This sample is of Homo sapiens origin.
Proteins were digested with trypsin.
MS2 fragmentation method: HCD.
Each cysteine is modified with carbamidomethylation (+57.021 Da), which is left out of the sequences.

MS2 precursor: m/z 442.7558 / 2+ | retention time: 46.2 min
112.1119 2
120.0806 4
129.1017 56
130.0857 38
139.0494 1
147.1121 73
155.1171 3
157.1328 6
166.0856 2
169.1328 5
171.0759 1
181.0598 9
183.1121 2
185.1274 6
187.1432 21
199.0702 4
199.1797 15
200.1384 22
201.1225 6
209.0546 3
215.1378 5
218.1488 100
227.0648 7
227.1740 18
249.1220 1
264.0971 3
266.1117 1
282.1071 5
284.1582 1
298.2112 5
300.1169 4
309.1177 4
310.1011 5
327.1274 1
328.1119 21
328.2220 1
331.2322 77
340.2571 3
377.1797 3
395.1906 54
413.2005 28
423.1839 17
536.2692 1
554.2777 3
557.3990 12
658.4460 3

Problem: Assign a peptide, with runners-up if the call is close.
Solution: [Gln->pyro-Glu]-QDTLLLAK
Match probability: 99%

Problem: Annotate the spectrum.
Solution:
ion	m/z
y(2)+	218.1488
y(3)+	331.2322
y(1)+	147.1121
y(1)-H2O+	129.1017
y(1)-NH3+	130.0857
y(2)-H2O+	200.1384
b(3)+	328.1119
internal-TL-CO	187.1432
internal-LL	227.1740
b(4)-H2O+	423.1839
internal-LL-CO	199.1797
y(5)+	557.3990
b(2)+	227.0648
y(2)-NH3+	201.1225
internal-LA-CO	157.1328
internal-LA	185.1274
b(3)-H2O+	310.1011
internal-LLA	298.2112
internal-TL	215.1378
a(2)+	199.0702
a(3)+	300.1169
y(6)+	658.4460
internal-LLL	340.2571
b(2)-H2O+	209.0546
b(5)+	554.2777
internal-TLL	328.2220
b(5)-H2O+	536.2692

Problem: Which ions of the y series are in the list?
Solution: y1, y2, y3, y5 and y6.

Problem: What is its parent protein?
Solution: Coiled-coil domain-containing protein 146 (CCDC146, Q8IYE0), residues 797 to 804.

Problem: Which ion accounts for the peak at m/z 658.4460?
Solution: m/z 658.4460 = y(6)+; the last 6 residues (TLLLAK), charge 1+.